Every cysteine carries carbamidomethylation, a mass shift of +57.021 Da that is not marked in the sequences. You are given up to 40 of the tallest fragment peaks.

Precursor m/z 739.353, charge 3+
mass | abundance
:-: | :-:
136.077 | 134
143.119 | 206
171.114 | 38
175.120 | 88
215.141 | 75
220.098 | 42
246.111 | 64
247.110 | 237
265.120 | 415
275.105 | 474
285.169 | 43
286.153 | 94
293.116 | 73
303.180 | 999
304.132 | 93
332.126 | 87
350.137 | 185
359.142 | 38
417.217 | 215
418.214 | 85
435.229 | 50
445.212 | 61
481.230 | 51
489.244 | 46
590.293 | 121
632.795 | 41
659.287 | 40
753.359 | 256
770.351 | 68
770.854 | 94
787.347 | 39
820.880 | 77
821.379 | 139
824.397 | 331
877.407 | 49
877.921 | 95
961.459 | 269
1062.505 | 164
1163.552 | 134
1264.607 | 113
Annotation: 136.077 imm(Y) | 143.119 internal GI-28 | 171.114 internal GI | 175.120 y1 | 215.141 internal LT | 246.111 internal TGS | 265.120 a2 | 275.105 b2-18 | 285.169 y2-18 | 286.153 y2-17 | 293.116 b2 | 303.180 y2 | 332.126 b3-18 | 350.137 b3 | 445.212 b4-18 | 481.230 y8(2+) | 489.244 y4 | 590.293 y5 | 753.359 y6 | 770.351 y14(2+) | 770.854 y14(2+) iso1 | 820.880 y15(2+) | 821.379 y15(2+) iso1 | 824.397 y7 | 961.459 y8 | 1062.505 y9 | 1163.552 y10 | 1264.607 y11
Rank 1: EYGILTGSMTTTHAYTADQR - 99%
Modifications: none
Formula: C94H146N26O34S
Cleavages seen: 14 of 19
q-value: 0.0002
Precursor neutral mass: 2215.037 Da
Residues the ladder does not order: E1-Y2, G7-M9, A17-D18

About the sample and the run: Protein cleavage by trypsin. Note that the data were acquired on Orbitrap Fusion Lumos with HCD fragmentation.